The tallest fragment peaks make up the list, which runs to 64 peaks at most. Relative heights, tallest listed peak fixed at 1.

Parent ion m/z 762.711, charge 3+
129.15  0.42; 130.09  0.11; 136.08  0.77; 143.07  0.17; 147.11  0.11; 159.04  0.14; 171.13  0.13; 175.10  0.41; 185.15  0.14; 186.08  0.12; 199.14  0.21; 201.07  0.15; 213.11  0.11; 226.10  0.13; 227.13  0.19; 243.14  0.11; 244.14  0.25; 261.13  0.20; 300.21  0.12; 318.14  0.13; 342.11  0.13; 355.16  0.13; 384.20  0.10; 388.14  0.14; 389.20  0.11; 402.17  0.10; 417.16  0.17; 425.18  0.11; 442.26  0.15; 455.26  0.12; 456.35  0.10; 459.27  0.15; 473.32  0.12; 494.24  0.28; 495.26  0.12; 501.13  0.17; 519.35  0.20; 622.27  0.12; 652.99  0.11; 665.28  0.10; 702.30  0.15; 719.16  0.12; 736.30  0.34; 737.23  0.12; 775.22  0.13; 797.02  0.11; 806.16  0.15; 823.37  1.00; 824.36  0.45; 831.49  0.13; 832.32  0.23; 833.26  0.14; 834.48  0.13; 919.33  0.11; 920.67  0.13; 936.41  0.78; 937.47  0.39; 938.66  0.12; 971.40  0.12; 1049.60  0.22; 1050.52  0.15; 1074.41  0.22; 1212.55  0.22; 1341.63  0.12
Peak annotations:
ion	m/z
Y immonium	136.08
a2	143.07
b2	171.13
y1	175.10
b3	318.14
y4	494.24
y4 iso1	495.26
b5-H2O	501.13
y5	622.27
y6	736.30
y6 iso1	737.23
b7	775.22
y7	823.37
y7 iso1	824.36
b8	832.32
b8 iso1	833.26
y8	936.41
y8 iso1	937.47
y9	1049.60
y9 iso1	1050.52
b10	1074.41
y10	1212.55
y11	1341.63
Assignment: AVM[Oxidation]NSQQGIEYILSNQGYVR
Estimated confidence: 99%
Modified residues: oxidation on M3
Formula: C98H156N28O33S
Explained intensity: 54%
Backbone bonds with an ion: 13 of 19
Protein: Inverted formin-2 (Inf2, Q0GNC1)
Position in protein: 107-126
Protein's organism: Mus musculus
Observed mass: 2285.111 Da

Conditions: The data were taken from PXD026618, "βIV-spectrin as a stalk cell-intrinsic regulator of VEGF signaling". The origin of the sample is Mus musculus. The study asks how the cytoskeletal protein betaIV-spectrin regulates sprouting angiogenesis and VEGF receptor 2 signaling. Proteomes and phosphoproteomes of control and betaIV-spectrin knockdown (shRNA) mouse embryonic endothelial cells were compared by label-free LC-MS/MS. Conditions of this sample: material: endothelial cells. Acquired on Orbitrap Fusion Lumos. Fragment m/z values are accurate only to about 0.5.